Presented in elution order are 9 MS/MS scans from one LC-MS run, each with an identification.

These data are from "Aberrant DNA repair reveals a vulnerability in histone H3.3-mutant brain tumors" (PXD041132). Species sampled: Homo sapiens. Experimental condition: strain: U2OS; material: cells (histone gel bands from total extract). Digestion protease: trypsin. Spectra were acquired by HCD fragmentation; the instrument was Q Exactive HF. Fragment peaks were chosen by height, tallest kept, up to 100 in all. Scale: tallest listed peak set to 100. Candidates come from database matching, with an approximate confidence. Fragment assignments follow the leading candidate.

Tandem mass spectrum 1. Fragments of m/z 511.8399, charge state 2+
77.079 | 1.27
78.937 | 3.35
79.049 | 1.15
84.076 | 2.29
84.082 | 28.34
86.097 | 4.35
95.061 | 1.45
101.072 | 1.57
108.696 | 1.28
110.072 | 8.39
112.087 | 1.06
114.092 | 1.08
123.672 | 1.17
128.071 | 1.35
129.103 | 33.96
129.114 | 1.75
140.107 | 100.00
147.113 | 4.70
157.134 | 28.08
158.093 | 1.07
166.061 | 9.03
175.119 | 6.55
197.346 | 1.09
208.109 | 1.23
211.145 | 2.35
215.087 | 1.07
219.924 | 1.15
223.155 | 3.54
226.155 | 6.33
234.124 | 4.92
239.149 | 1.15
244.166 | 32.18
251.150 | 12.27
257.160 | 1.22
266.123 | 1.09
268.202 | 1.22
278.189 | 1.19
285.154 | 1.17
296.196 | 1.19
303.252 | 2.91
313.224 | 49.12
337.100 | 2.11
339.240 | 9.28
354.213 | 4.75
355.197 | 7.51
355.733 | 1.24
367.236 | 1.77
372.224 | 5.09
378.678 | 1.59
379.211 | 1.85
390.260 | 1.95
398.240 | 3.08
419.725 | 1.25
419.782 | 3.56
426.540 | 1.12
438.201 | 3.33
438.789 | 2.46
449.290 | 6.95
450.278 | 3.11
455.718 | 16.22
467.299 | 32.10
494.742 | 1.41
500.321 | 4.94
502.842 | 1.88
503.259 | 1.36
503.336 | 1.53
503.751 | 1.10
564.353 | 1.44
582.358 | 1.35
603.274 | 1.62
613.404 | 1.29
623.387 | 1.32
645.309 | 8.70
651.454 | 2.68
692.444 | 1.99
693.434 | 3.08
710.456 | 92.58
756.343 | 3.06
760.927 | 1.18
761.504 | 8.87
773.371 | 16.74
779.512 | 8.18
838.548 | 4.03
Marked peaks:
147.113  y(1) +K
244.166  y(2) +P
372.224  y(3) +Q
500.321  y(4) +K
613.404  y(5) +L
710.456  y(6) +P
355.733  y(6)²⁺
838.548  y(7) +K
419.782  y(7)²⁺
313.224  b(2) +K(+56.03)K
651.454  b(5) +PLK
779.512  b(6) +Q
390.260  b(6)²⁺
438.789  b(7)²⁺ +P
129.103  y(1)-H2O
226.155  y(2)-H2O
354.213  y(3)-H2O
355.197  y(3)-NH3
693.434  y(6)-NH3
296.196  b(2)-NH3
761.504  b(6)-H2O
157.134  a(1)
502.842  prec-H2O²⁺
211.145  int. PL
257.160  int. KQ
339.240  int. KPL
467.299  int. PLKQ
564.353  int. PLKQP
84.082  immonium K-NH3
86.097  immonium L/I
101.072  immonium Q
Interpretation: K(+56.03)KPLKQPK
Certainty: fairly confident
Other possibilities: none found
Measured neutral mass: 1021.665 Da

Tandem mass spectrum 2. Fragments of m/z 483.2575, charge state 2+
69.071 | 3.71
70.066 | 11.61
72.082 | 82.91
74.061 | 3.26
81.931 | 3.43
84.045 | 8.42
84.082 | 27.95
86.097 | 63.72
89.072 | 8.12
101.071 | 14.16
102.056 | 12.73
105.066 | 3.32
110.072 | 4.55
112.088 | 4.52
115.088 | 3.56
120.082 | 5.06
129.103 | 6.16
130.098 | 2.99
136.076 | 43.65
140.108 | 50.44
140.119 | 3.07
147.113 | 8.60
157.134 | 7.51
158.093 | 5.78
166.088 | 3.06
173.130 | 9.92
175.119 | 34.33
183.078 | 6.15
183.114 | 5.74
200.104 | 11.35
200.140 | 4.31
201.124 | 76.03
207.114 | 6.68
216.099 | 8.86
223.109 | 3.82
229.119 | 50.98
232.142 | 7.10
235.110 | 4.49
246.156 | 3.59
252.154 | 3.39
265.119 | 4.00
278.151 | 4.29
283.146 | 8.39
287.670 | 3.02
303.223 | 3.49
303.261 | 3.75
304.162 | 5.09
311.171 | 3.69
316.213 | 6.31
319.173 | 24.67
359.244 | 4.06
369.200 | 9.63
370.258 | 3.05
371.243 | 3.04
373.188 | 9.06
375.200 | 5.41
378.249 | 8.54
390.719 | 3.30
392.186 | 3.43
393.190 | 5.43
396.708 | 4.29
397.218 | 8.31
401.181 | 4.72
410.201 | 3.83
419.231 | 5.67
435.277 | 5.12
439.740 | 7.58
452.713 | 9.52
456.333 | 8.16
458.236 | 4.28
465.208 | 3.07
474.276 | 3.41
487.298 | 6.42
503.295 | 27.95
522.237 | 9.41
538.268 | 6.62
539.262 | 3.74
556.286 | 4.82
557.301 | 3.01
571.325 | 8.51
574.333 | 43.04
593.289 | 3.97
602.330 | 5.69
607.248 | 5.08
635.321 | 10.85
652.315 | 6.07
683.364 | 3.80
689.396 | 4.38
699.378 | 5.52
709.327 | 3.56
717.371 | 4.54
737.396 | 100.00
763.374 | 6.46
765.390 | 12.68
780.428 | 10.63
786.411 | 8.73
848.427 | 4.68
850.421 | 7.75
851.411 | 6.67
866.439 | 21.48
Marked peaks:
175.119  y(1) +R
232.142  y(2) +G
319.173  y(3) +S
503.295  y(4) +K(+56.03)
252.154  y(4)²⁺
574.333  y(5) +A
287.670  y(5)²⁺
737.396  y(6) +Y
369.200  y(6)²⁺
866.439  y(7) +E
229.119  b(2) +VE
392.186  b(3) +Y
158.093  y(1)-NH3
557.301  y(5)-NH3
848.427  y(7)-H2O
201.124  a(2)
207.114  int. YA-CO
235.110  int. YA
419.231  int. YAK(+56.03)
72.082  immonium V
84.045  immonium E-H2O
102.056  immonium E
112.088  immonium R-NH3
136.076  immonium Y
Interpretation: VEYAK(+56.03)SGR
Certainty: fairly confident
Other possibilities: none found
Measured neutral mass: 964.500 Da

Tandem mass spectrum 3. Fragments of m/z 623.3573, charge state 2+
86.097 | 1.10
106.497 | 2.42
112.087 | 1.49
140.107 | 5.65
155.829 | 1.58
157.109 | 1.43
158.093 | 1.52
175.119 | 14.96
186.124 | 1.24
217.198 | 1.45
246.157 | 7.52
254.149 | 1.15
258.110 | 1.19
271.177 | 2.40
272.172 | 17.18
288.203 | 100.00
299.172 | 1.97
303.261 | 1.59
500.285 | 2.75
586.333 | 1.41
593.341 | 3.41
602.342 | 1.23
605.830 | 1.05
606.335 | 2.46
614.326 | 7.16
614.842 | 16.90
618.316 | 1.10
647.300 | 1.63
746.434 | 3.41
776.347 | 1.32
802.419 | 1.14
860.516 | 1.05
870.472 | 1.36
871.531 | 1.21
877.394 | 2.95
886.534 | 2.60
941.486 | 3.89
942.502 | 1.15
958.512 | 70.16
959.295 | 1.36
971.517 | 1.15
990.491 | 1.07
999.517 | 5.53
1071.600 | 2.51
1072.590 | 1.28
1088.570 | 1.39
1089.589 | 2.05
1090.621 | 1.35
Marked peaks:
175.119  y(1) +R
288.203  y(2) +L
500.285  y(4) +PD
299.172  b(2) +K(+56.03)N
746.434  b(5) +KYR
958.512  b(7) +PD
1071.600  b(8) +L
157.109  y(1)-H2O
158.093  y(1)-NH3
802.419  y(6)-NH3
941.486  b(7)-NH3
271.177  a(2)
614.842  prec-NH3²⁺
86.097  immonium L/I
112.087  immonium R-NH3
Interpretation: K(+56.03)NKYRPDLR
Certainty: fairly confident
Other possibilities: none found
Measured neutral mass: 1244.700 Da

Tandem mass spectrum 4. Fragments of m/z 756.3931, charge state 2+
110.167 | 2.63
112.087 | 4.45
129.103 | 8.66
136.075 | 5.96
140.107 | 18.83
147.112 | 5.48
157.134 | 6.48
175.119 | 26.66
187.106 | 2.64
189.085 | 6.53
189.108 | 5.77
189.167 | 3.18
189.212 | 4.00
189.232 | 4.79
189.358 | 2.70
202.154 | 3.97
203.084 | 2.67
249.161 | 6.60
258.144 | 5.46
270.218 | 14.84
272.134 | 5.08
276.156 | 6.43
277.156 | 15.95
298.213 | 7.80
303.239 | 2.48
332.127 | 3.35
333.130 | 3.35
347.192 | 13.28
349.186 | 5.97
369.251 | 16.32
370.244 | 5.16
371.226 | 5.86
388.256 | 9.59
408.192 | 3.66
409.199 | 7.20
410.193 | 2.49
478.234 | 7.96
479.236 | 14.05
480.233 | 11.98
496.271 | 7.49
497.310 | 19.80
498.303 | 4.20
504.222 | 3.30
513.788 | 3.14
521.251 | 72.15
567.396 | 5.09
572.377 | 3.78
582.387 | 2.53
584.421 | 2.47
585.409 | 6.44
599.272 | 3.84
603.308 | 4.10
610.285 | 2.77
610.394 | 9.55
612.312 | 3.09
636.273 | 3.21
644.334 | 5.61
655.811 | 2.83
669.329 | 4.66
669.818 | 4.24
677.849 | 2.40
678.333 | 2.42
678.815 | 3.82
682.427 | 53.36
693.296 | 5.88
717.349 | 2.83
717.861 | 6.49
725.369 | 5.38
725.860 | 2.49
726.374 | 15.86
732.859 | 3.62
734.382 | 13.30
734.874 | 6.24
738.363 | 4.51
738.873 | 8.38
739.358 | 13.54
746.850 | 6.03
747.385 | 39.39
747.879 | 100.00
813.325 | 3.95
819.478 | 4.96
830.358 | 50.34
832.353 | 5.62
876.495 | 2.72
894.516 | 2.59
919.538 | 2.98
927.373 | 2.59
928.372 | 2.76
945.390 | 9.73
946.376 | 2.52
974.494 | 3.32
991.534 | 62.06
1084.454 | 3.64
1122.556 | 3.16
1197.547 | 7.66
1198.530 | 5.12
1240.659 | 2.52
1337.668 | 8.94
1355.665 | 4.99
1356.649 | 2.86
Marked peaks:
175.119  y(1) +R
521.251  y(4) +MTN
636.273  y(5) +D
693.296  y(6) +G
830.358  y(7) +H
945.390  y(8) +D
298.213  b(2) +K(+56.03)I
567.396  b(4) +IR
682.427  b(5) +D
819.478  b(6) +H
876.495  b(7) +G
991.534  b(8) +D
496.271  b(8)²⁺
1122.556  b(9) +M
612.312  b(10)²⁺ +T
1337.668  b(11) +N
669.329  b(11)²⁺
272.134  y(2)-NH3
504.222  y(4)-NH3
813.325  y(7)-NH3
927.373  y(8)-H2O
928.372  y(8)-NH3
1084.454  y(9)-NH3
1197.547  y(10)-NH3
599.272  y(10)-NH3²⁺
655.811  y(11)-NH3²⁺
974.494  b(8)-NH3
603.308  b(10)-H2O²⁺
157.134  a(1)
270.218  a(2)
747.385  prec-H2O²⁺
747.879  prec-NH3²⁺
498.303  int. IIRD
112.087  immonium R-NH3
Interpretation: K(+56.03)IIRDHGDMTNR
Certainty: fairly confident
Other possibilities: none found
Measured neutral mass: 1510.772 Da

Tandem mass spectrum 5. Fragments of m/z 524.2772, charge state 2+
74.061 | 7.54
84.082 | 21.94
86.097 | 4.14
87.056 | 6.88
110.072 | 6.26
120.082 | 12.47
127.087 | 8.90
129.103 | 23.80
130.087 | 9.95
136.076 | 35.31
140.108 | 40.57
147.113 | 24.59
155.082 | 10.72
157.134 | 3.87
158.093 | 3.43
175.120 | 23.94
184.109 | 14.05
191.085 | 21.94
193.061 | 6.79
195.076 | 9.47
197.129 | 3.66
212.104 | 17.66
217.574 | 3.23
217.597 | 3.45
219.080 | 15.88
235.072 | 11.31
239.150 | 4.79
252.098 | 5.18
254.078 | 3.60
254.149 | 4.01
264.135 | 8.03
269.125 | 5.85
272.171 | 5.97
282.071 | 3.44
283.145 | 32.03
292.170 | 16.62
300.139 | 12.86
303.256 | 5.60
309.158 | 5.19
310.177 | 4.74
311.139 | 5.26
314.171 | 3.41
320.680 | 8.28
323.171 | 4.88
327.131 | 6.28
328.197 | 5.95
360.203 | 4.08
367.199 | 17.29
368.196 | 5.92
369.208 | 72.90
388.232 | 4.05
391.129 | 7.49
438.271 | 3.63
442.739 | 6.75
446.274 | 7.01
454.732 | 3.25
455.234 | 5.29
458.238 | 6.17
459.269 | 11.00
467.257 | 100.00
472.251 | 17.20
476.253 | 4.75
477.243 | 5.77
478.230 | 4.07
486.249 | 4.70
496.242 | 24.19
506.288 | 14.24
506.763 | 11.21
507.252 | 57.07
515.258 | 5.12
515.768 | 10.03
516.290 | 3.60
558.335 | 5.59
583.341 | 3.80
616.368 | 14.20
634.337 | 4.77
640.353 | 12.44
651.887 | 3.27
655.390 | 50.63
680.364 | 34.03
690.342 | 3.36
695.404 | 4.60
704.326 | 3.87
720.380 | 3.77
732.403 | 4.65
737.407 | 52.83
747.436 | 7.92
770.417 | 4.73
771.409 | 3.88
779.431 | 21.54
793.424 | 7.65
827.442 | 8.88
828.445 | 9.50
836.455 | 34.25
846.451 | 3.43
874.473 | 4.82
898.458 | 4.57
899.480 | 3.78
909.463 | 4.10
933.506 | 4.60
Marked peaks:
147.113  y(1) +K
310.177  y(2) +Y
367.199  y(3) +G
496.242  y(4) +E
680.364  y(5) +K(+56.03)
779.431  y(6) +V
836.455  y(7) +G
933.506  y(8) +P
467.257  y(8)²⁺
212.104  b(2) +NP
269.125  b(3) +G
368.196  b(4) +V
129.103  y(1)-H2O
130.087  y(1)-NH3
478.230  y(4)-H2O
195.076  b(2)-NH3
252.098  b(3)-NH3
87.056  a(1)
184.109  a(2)
515.768  prec-NH3²⁺
254.149  int. PGV
438.271  int. PGVK(+56.03)
84.082  immonium K-NH3
136.076  immonium Y
Interpretation: NPGVK(+56.03)EGYK
Certainty: fairly confident
Other possibilities: none found
Measured neutral mass: 1046.540 Da

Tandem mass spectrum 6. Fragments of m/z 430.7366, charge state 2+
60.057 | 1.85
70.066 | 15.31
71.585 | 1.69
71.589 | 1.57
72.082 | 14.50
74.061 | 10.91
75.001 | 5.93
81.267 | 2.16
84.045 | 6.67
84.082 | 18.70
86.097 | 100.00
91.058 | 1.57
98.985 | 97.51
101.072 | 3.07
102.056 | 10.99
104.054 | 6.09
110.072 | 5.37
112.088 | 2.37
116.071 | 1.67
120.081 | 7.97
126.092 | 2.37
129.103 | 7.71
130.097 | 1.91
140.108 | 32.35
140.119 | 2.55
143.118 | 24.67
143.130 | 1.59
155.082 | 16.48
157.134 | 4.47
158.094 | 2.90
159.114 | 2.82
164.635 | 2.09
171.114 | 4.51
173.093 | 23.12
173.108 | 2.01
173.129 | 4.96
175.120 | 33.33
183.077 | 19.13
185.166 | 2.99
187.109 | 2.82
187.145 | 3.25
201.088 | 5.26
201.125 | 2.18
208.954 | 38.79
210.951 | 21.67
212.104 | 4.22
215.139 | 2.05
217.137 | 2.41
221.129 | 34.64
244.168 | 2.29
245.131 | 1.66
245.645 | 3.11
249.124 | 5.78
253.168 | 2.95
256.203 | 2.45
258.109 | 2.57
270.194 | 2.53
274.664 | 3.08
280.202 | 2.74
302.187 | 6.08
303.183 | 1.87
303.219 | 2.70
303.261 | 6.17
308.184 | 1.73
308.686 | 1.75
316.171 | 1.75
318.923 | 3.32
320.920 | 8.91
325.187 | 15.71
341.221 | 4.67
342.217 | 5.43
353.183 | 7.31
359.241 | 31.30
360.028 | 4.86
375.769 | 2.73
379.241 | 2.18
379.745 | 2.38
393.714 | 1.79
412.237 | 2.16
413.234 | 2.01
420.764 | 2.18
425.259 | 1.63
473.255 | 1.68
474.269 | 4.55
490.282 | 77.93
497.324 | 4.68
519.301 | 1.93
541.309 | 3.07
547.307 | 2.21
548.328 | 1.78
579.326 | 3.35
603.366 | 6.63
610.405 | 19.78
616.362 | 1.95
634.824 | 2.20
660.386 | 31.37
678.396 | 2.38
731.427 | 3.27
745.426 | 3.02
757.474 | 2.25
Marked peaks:
175.120  y(1) +R
359.241  y(2) +K(+56.03)
490.282  y(3) +M
603.366  y(4) +L
302.187  y(4)²⁺
660.386  y(5) +G
731.427  y(6) +A
201.088  b(2) +EA
258.109  b(3) +G
158.094  y(1)-NH3
342.217  y(2)-NH3
473.255  y(3)-NH3
183.077  b(2)-H2O
353.183  b(4)-H2O
102.056  a(1)
173.093  a(2)
84.045  immonium E-H2O
86.097  immonium L/I
104.054  immonium M
112.088  immonium R-NH3
Interpretation: EAGLMK(+56.03)R
Certainty: fairly confident
Other possibilities: none found
Measured neutral mass: 859.459 Da

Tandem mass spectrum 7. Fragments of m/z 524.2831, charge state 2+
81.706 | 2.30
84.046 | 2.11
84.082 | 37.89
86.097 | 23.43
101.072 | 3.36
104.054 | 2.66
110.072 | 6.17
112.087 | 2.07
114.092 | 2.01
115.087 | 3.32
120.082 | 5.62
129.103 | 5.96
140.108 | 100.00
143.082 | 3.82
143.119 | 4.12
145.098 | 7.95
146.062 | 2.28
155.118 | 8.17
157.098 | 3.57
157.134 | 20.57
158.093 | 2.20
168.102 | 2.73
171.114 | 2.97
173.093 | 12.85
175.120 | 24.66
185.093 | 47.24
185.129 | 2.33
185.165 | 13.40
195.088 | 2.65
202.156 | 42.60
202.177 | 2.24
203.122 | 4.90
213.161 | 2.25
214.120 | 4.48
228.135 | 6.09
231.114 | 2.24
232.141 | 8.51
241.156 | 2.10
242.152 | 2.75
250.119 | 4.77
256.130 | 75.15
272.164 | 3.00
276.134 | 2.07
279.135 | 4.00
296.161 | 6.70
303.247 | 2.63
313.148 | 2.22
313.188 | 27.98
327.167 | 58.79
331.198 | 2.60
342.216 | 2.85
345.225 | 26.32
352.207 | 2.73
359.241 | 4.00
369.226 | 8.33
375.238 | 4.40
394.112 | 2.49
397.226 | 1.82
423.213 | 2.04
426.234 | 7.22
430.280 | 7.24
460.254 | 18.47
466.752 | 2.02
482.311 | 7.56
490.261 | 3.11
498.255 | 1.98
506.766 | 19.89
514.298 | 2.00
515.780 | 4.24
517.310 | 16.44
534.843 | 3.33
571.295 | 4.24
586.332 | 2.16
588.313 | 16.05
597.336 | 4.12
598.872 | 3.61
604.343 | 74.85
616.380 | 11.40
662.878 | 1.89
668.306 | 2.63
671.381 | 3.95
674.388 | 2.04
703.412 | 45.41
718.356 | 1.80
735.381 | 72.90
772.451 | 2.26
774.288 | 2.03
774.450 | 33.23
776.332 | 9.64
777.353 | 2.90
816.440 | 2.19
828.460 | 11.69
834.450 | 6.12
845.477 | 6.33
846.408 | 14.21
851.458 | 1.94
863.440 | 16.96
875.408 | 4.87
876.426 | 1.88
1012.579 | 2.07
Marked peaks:
175.120  y(1) +R
232.141  y(2) +G
345.225  y(3) +L
735.381  y(6) +FQD
863.440  y(7) +Q
313.188  b(2) +K(+56.03)Q
460.254  b(3) +F
588.313  b(4) +Q
158.093  y(1)-NH3
718.356  y(6)-NH3
846.408  y(7)-NH3
423.213  y(7)-H2O²⁺
296.161  b(2)-NH3
571.295  b(4)-NH3
157.134  a(1)
84.046  immonium Q-NH3
86.097  immonium L/I
101.072  immonium Q
112.087  immonium R-NH3
120.082  immonium F
Interpretation: K(+56.03)QFQDLGR
Certainty: fairly confident
Other possibilities: (+56.03)-KQFQDLGR - doubtful
Measured neutral mass: 1046.552 Da

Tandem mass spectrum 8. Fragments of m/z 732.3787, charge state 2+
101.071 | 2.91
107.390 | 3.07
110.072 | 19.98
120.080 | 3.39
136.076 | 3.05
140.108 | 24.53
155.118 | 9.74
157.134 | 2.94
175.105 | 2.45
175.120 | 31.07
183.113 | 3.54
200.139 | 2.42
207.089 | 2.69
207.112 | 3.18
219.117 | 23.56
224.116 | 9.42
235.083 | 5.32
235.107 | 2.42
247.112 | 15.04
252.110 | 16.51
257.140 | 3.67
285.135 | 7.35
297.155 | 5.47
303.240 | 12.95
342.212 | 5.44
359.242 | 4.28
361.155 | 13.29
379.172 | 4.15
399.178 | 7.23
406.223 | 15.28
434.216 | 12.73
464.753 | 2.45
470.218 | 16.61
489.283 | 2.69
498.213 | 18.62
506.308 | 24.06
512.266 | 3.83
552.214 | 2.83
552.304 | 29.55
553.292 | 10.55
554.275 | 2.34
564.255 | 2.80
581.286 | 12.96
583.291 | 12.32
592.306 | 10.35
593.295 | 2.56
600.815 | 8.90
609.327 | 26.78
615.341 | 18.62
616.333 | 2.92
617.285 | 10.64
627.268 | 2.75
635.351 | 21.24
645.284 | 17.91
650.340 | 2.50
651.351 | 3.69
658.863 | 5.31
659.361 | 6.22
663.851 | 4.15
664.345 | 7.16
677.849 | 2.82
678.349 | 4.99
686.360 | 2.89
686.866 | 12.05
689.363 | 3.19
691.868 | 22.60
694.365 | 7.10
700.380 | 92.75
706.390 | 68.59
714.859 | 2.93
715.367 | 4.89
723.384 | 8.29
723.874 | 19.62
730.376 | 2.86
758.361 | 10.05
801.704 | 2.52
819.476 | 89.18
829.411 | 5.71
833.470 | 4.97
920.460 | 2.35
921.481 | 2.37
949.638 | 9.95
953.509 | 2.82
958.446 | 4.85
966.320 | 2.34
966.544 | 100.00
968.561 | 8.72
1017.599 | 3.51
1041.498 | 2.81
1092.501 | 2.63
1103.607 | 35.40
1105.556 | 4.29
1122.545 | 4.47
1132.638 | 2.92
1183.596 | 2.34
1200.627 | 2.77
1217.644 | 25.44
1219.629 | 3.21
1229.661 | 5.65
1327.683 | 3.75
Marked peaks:
175.120  y(1) +R
359.242  y(2) +K(+56.03)
506.308  y(3) +F
635.351  y(4) +E
706.390  y(5) +A
819.476  y(6) +I
966.544  y(7) +F
1103.607  y(8) +H
552.304  y(8)²⁺
1217.644  y(9) +N
609.327  y(9)²⁺
658.863  y(10)²⁺ +V
247.112  b(2) +M(+15.99)V
361.155  b(3) +N
498.213  b(4) +H
645.284  b(5) +F
758.361  b(6) +I
829.411  b(7) +A
958.446  b(8) +E
342.212  y(2)-NH3
489.283  y(3)-NH3
689.363  y(5)-NH3
1200.627  y(9)-NH3
600.815  y(9)-NH3²⁺
650.340  y(10)-NH3²⁺
183.113  b(2)-CH4SO
297.155  b(3)-CH4SO
434.216  b(4)-CH4SO
581.286  b(5)-CH4SO
627.268  b(5)-H2O
694.365  b(6)-CH4SO
219.117  a(2)
470.218  a(4)
617.285  a(5)
730.376  a(6)
700.380  prec-CH4SO²⁺
723.874  prec-NH3²⁺
224.116  int. NH-CO
252.110  int. NH
257.140  int. HF-CO
285.135  int. HF
399.178  int. NHF
512.266  int. NHFI
110.072  immonium H
120.080  immonium F
659.361  y(10)²⁺ isotope
Interpretation: M(+15.99)VNHFIAEFK(+56.03)R
Certainty: fairly confident
Other possibilities: none found
Measured neutral mass: 1462.743 Da

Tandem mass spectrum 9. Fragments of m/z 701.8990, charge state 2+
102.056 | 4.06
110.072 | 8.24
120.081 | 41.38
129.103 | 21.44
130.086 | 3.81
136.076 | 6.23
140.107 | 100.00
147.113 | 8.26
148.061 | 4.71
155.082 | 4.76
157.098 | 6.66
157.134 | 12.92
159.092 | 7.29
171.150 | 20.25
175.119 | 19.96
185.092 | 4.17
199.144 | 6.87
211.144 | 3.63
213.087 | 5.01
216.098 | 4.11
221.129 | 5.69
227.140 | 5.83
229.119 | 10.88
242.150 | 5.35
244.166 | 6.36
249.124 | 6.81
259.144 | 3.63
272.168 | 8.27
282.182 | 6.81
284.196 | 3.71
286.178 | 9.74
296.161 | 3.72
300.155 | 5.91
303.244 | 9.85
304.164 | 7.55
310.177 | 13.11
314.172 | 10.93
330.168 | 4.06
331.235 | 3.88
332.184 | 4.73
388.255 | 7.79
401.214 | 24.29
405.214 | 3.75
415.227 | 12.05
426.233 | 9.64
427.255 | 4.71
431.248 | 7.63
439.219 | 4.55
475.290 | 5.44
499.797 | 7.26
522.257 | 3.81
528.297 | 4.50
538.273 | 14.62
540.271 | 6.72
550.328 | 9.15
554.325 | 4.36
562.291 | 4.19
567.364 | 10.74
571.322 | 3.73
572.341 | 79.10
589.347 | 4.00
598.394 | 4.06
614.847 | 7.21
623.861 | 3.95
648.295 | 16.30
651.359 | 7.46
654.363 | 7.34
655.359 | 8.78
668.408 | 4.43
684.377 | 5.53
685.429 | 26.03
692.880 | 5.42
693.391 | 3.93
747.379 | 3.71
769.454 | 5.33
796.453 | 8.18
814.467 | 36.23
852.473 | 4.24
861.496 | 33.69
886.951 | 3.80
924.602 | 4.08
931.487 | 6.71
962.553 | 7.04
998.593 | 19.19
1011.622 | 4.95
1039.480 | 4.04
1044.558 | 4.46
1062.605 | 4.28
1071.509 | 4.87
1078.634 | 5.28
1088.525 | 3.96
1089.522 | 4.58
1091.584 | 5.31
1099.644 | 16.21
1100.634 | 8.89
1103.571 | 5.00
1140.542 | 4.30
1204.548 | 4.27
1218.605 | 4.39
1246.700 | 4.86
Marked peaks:
147.113  y(1) +K
331.235  y(2) +K(+56.03)
388.255  y(3) +G
475.290  y(4) +S
572.341  y(5) +P
685.429  y(6) +L
814.467  y(7) +E
998.593  y(8) +K(+56.03)
499.797  y(8)²⁺
1099.644  y(9) +T
550.328  y(9)²⁺
1246.700  y(10) +F
623.861  y(10)²⁺
157.098  b(2) +GV
304.164  b(3) +F
405.214  b(4) +T
130.086  y(1)-NH3
554.325  y(5)-H2O
668.408  y(6)-NH3
796.453  y(7)-H2O
614.847  y(10)-H2O²⁺
571.322  b(5)-H2O
129.103  a(2)
693.391  prec-NH3²⁺
426.233  int. PSGK(+56.03)
427.255  int. K(+56.03)EL
562.291  int. FTK(+56.03)E
102.056  immonium E
120.081  immonium F
Interpretation: GVFTK(+56.03)ELPSGK(+56.03)K
Certainty: fairly confident
Other possibilities: none found
Measured neutral mass: 1401.783 Da